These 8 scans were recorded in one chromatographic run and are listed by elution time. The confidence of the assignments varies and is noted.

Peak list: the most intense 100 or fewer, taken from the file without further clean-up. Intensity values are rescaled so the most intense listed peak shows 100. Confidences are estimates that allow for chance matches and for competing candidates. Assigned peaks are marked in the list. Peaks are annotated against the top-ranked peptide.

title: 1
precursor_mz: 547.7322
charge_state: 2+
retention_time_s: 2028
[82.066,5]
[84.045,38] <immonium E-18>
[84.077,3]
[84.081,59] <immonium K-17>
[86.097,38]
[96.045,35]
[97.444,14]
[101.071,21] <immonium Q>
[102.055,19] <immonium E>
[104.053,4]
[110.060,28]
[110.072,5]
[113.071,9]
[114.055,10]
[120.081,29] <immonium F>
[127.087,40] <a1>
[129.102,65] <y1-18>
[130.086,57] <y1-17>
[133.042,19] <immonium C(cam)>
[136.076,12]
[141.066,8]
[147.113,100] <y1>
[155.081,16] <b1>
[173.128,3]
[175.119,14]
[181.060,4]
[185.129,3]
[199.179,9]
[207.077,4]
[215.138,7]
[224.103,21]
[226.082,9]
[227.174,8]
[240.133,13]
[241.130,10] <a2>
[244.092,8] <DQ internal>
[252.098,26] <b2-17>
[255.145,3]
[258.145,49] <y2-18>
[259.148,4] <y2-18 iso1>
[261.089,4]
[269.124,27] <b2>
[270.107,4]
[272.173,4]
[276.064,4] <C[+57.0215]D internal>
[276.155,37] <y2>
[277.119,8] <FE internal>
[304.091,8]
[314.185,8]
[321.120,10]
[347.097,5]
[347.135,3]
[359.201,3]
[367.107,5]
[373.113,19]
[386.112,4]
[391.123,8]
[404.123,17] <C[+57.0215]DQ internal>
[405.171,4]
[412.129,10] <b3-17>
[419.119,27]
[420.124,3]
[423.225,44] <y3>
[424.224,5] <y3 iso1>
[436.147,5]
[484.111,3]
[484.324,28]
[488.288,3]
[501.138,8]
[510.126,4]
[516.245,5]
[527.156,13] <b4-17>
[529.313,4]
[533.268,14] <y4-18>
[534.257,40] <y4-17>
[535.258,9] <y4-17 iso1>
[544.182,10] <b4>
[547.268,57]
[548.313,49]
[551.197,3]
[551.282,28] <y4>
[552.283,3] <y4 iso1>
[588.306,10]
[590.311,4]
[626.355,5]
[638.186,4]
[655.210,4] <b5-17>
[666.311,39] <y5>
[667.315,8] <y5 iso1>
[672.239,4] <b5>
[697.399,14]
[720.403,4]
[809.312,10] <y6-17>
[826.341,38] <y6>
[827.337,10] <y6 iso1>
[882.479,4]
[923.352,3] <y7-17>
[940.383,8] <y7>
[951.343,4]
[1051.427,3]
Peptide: [+26.0157]-QNC[+57.0215]DQFEK, probable, 90%
Mass error: -0.0 ppm
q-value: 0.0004
Taxon: Bos taurus

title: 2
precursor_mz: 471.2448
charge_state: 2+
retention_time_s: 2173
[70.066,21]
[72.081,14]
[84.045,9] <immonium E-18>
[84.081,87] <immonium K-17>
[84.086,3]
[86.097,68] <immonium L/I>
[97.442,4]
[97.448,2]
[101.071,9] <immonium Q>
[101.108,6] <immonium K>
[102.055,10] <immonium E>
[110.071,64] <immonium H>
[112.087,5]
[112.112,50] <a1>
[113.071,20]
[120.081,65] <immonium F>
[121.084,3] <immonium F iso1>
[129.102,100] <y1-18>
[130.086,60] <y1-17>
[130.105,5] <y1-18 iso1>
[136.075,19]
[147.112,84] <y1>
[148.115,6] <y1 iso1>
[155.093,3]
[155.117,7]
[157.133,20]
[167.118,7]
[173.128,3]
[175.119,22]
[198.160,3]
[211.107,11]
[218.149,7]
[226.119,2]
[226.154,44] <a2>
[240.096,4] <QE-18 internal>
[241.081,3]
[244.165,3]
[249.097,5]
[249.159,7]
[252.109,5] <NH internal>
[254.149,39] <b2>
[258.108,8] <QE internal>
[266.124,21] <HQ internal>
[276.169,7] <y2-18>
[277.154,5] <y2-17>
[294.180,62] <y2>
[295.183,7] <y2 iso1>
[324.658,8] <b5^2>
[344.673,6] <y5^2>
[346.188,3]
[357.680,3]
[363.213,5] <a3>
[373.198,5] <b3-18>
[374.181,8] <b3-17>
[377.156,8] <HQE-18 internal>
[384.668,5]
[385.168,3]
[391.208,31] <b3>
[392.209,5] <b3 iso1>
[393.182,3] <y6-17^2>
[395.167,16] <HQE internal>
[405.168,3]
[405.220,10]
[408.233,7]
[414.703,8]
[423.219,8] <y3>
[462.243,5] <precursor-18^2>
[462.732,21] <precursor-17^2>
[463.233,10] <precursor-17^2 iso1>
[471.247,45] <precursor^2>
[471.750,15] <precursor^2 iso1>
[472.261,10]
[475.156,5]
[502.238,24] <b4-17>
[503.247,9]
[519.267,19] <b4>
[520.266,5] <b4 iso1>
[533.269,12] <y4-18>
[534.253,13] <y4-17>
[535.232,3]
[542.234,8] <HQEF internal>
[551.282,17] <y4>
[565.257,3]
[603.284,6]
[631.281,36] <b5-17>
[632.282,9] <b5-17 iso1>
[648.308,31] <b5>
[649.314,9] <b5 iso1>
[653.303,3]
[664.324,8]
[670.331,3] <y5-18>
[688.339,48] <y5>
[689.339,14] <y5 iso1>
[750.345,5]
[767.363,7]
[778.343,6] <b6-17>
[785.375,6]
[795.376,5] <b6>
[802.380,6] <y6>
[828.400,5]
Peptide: [+26.0157]-LNHQEFK, likely, 75%

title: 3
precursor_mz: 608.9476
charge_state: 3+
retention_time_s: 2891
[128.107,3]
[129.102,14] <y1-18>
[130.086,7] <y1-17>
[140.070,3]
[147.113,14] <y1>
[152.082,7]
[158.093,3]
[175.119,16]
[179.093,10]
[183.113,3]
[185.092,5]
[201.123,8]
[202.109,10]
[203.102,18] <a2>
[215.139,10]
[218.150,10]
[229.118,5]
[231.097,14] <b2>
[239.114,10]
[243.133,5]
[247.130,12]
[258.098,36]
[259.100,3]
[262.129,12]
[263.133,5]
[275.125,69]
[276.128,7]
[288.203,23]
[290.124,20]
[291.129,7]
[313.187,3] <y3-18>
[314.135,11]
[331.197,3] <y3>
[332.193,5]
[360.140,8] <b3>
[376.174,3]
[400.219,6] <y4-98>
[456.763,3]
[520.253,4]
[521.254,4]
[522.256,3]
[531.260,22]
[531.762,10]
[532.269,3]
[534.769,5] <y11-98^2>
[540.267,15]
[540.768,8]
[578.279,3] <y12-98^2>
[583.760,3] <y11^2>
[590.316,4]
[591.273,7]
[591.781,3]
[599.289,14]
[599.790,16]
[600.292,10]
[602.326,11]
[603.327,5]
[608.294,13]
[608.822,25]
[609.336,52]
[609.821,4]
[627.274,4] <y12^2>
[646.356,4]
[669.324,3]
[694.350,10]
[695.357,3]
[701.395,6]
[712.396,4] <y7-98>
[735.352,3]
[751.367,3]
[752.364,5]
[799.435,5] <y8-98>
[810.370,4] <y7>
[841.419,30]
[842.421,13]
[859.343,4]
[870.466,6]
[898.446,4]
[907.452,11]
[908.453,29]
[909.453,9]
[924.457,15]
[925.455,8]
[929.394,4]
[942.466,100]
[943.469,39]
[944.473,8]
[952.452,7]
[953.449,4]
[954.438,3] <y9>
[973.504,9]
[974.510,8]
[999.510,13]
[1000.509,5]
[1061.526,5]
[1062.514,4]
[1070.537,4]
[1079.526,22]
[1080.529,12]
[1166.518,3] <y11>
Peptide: TEEVLSPDGSPSKS[+79.9663]PSK, likely, 70%; or TEEVLSPDGSPS[+79.9663]KSPSK, unlikely, 10%; or TEEVLSPDGS[+79.9663]PSKSPSK, unlikely, 5%
The fragments leave the site open.
Taxon: Mus musculus

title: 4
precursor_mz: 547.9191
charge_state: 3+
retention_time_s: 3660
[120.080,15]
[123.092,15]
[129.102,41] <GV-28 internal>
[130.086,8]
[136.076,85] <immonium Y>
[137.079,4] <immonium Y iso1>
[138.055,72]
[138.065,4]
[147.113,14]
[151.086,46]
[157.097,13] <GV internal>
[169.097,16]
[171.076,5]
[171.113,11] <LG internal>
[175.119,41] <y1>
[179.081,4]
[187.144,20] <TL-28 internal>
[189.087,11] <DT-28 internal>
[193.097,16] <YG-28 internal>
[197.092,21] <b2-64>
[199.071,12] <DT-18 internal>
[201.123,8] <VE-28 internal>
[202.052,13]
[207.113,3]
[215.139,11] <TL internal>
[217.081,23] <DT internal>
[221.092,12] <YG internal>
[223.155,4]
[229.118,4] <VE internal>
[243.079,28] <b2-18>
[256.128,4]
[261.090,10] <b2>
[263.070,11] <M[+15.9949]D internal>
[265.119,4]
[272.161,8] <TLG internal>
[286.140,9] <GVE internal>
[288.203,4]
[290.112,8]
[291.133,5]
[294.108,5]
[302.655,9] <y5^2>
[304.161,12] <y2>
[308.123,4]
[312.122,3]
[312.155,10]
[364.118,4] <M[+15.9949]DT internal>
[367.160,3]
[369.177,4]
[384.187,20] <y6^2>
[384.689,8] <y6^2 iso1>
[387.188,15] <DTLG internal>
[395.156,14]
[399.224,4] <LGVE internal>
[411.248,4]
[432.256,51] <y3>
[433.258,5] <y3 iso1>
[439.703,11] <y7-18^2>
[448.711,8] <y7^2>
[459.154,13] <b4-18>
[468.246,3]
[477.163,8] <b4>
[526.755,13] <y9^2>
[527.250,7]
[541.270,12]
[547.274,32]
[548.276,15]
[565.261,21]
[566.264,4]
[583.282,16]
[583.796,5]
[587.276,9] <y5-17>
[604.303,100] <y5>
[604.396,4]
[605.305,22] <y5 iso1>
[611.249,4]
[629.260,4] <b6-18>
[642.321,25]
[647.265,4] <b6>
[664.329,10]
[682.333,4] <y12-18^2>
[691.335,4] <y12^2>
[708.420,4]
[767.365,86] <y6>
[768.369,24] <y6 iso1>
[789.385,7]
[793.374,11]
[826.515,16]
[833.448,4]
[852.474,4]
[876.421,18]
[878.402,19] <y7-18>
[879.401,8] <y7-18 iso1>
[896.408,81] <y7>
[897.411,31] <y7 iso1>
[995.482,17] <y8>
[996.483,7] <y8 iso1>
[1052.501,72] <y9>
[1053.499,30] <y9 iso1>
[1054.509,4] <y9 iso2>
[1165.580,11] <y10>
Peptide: [+42.0106]-AM[+15.9949]DTLGVEYGDKER, probable, 90%
Mass error: +0.2 ppm
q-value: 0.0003
Taxon: Mus musculus

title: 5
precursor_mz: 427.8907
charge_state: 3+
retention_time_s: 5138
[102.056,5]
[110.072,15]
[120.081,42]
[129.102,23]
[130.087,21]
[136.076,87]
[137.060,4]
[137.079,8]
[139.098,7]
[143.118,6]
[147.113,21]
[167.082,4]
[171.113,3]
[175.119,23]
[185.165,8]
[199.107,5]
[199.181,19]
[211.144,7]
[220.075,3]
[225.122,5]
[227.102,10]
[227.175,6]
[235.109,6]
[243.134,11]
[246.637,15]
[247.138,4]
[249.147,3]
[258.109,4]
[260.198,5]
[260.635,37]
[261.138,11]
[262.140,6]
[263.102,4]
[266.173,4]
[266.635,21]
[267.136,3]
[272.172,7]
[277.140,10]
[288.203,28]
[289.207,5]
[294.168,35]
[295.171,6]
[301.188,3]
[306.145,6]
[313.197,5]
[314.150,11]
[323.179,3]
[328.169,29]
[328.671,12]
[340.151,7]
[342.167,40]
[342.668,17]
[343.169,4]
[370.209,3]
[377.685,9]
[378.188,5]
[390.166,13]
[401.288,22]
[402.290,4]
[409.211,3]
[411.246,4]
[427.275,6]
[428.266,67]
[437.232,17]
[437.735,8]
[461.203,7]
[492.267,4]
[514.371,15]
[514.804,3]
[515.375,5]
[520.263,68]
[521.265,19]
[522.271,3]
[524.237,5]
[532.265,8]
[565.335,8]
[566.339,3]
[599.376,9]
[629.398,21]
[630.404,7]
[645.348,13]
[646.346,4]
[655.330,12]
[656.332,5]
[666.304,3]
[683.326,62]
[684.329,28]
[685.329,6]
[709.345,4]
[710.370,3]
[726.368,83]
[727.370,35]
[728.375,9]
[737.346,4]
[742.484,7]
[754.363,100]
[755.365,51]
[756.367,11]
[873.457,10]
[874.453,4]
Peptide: unidentified

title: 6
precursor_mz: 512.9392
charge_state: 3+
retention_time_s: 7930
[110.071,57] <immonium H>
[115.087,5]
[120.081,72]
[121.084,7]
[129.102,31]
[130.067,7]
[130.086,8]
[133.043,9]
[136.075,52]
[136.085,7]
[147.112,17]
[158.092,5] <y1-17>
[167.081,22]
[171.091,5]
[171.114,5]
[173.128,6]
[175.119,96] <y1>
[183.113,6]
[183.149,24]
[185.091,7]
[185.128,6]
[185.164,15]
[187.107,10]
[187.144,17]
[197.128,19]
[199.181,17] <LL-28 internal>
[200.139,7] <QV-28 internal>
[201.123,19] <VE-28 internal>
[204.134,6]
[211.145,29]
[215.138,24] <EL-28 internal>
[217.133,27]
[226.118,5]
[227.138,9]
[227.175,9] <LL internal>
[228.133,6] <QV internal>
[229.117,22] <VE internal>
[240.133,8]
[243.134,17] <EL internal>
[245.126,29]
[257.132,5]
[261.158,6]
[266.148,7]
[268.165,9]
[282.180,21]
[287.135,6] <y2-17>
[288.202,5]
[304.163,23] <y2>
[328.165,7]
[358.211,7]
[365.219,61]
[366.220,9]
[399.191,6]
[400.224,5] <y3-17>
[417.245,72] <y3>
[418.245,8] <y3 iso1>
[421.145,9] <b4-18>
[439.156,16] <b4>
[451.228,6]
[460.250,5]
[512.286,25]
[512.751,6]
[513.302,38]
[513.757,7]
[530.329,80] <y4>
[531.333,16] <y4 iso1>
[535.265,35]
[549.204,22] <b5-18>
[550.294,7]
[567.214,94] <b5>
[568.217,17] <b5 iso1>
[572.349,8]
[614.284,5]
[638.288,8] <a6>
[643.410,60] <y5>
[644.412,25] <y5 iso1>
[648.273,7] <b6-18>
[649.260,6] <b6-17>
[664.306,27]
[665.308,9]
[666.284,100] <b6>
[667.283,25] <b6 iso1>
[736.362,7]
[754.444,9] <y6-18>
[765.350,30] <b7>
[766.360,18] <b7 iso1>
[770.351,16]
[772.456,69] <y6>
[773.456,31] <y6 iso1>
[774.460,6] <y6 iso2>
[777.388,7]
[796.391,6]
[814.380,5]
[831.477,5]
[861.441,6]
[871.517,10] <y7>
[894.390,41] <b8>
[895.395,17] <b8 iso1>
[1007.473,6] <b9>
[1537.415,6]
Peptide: [+42.0106]-SGHDQVVELLLER, likely, 80%

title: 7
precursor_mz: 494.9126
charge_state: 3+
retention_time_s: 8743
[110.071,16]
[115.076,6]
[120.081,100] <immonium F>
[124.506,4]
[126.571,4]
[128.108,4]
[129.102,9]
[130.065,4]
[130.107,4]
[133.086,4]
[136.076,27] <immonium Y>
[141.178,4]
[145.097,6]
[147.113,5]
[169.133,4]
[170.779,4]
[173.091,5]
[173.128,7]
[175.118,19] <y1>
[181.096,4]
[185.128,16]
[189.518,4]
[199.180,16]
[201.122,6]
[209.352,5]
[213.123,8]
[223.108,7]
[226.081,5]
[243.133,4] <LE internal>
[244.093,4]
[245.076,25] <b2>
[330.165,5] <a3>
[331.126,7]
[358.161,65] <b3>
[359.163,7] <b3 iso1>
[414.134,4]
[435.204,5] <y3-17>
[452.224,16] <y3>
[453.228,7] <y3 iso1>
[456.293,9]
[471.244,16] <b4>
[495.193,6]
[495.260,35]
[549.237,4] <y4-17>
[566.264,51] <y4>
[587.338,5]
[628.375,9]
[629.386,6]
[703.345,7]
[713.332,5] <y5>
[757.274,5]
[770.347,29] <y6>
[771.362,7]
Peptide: [+42.0106]-SDLLLEGFNNYR, probable, 90%
Mass error: +0.6 ppm
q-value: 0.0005
Taxon: Mus musculus

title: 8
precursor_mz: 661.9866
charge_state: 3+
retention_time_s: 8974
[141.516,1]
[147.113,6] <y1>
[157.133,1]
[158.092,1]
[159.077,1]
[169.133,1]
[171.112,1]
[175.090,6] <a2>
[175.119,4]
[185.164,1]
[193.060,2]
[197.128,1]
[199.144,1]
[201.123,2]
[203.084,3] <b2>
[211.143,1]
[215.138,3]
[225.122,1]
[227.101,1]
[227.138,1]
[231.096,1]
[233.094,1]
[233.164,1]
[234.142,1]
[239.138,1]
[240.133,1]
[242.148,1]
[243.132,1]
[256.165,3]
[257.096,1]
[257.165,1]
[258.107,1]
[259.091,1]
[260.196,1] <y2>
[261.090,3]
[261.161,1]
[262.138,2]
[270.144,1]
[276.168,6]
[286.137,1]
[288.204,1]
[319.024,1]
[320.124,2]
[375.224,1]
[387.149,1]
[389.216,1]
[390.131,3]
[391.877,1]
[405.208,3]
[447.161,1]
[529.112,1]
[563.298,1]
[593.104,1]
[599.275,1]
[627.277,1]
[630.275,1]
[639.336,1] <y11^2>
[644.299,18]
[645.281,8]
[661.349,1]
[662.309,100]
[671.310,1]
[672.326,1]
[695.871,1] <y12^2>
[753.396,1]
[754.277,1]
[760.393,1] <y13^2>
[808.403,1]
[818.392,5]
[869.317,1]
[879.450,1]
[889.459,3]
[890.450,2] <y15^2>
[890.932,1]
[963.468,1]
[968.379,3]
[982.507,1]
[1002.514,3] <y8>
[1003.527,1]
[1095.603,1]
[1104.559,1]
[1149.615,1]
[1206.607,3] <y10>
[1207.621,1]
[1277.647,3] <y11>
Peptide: AMMEEIAGFEDRLDNLK with an M+2 precursor, confident, 99%
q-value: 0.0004
Taxon: Mus musculus

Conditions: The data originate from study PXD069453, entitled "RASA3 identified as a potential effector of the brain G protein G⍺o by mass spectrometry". Organism(s): Mus musculus. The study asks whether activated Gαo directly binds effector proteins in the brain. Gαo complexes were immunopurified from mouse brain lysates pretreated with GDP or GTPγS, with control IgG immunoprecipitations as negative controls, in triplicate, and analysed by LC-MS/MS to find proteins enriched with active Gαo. Sample details: material: whole brain lysate immunoprecipitate; treatment: anti-Gαo IP, GDP; dose: 100 µM nucleotide; extract: gel plug in-gel tryptic digest. Protein cleavage by trypsin. Which instrument and fragmentation? Q Exactive Plus and HCD.